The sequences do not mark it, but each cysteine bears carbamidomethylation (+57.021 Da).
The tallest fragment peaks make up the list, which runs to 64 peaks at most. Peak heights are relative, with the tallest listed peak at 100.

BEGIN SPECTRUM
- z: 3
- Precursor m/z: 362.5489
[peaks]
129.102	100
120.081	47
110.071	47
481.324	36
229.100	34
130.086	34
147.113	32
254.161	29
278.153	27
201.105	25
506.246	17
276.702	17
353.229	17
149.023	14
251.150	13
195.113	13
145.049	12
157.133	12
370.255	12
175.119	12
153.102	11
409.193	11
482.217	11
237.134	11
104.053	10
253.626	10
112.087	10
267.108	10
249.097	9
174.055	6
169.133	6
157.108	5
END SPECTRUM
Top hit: RPVKVPMMK
Posterior probability: 99%
Molecular formula: C48H88N14O10S2; Calculated mass: 1084.6249 Da; Intensity explained: 52%; Cleavages seen: 7 of 8; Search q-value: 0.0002; Measured neutral mass: 1084.625 Da; Stretches of unproven order: R1-P2
Ion assignments: 147.113 y1 | 278.153 y2 | 409.193 y3 | 506.246 y4 | 253.626 y4++ | 254.161 b2 | 353.229 b3 | 481.324 b4 | 129.102 y1-H2O | 130.086 y1-NH3 | 237.134 b2-NH3 | 104.053 Imm-M | 112.087 Imm-R-NH3

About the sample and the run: Sample origin: Rattus norvegicus. The protein sample was treated with trypsin for digestion.